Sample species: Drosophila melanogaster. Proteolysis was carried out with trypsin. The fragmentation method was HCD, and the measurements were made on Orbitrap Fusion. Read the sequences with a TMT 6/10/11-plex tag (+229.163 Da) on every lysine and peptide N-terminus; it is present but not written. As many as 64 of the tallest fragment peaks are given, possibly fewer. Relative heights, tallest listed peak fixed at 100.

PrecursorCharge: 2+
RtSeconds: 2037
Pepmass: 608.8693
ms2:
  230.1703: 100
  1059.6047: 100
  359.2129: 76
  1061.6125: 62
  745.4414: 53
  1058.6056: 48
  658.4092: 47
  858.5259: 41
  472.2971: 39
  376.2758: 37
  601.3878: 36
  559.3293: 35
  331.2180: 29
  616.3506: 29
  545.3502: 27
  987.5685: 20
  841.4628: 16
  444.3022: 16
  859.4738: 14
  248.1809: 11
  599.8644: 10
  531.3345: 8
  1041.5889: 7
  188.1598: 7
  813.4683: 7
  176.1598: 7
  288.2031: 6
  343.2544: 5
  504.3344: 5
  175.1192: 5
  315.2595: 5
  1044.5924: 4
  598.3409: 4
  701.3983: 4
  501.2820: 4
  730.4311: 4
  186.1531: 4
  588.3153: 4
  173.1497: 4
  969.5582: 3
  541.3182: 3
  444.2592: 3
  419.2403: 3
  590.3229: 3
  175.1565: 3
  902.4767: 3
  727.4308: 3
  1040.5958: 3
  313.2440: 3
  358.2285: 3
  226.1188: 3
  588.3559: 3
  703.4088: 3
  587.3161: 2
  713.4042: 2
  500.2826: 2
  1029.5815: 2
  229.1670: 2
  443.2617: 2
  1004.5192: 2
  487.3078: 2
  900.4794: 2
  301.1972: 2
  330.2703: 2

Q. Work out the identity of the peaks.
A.
- 226.12: int(PQ)
- 230.17: cleaved tag
- 331.22: a1
- 359.21: b1
- 376.28: y1
- 444.30: a2
- 472.30: b2
- 487.31: y2-17
- 504.33: y2
- 531.33: a3
- 541.32: b3-18
- 559.33: b3
- 588.36: a4
- 598.34: b4-18
- 599.86: precursor-18^2
- 601.39: y3
- 616.35: b4
- 658.41: y4
- 713.40: b5
- 727.43: y5-18
- 745.44: y5
- 813.47: a6
- 841.46: b6
- 858.53: y6

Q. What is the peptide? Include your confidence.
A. ELSGPQK - 99%

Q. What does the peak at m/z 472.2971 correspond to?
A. m/z 472.2971 is identified as b2, representing the first 2 residues (EL), charge 1+.

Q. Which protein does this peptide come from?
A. RNA polymerase II-associated protein 3 (spag, Q86PC1), residues 428 to 434.

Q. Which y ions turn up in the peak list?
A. y1, y2, y3, y4, y5 and y6.

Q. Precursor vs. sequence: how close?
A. +1.0 ppm, based on a calculated m/z of 608.8687.